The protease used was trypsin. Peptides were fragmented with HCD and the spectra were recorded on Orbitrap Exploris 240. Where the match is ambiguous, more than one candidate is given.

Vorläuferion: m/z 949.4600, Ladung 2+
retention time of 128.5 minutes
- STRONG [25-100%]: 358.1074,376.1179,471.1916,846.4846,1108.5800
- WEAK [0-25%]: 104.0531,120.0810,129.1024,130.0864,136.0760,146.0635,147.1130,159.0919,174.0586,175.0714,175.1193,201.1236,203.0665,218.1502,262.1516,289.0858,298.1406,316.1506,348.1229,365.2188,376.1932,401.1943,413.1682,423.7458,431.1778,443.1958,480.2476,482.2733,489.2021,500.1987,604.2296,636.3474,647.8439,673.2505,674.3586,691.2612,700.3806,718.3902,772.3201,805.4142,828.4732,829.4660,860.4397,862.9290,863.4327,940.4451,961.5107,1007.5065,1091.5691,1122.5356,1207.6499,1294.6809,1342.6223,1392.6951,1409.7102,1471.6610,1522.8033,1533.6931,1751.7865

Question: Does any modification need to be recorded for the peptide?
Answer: Yes, it has acetylation on the N-terminus and oxidation on M1.

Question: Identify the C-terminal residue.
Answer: Lysine, K.

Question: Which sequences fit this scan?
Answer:
1) [Acetyl]-M[Oxidation]DALDSVFDPLRDFAK | 0.90

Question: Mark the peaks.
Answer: M immonium = 104.05 | F immonium = 120.08 | y1-H2O = 129.10 | y1-NH3 = 130.09 | y1 = 147.11 | int. DS-CO = 175.07 | y2-NH3 = 201.12 | int. DS = 203.07 | y2 = 218.15 | int. LDS-H2O = 298.14 | int. LDS = 316.15 | a3 = 348.12 | b3-H2O = 358.11 | y3 = 365.22 | b3 = 376.12 | b4-H2O = 471.19 | y4 = 480.25 | int. DPLR = 482.27 | b4 = 489.20 | b5 = 604.23 | y5 = 636.35 | y11^2 = 647.84 | b6-H2O = 673.25 | b6 = 691.26 | int. PLRDFA = 700.38 | b7-H2O = 772.32 | y7-H2O = 828.47 | y7-NH3 = 829.47 | y7 = 846.48 | p-H2O^2 = 940.45 | y8 = 961.51 | y9 = 1108.58 | y10 = 1207.65 | y11 = 1294.68 | y12 = 1409.71 | y13 = 1522.80 | b13 = 1533.69 | b15 = 1751.79

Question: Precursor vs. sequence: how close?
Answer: Since the calculated m/z is 949.4537, the error works out to +6.7 ppm.

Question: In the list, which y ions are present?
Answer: y1, y2, y3, y4, y5, y7, y8, y9, y10, y11, y12 and y13.

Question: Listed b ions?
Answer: b3, b4, b5, b6, b13 and b15.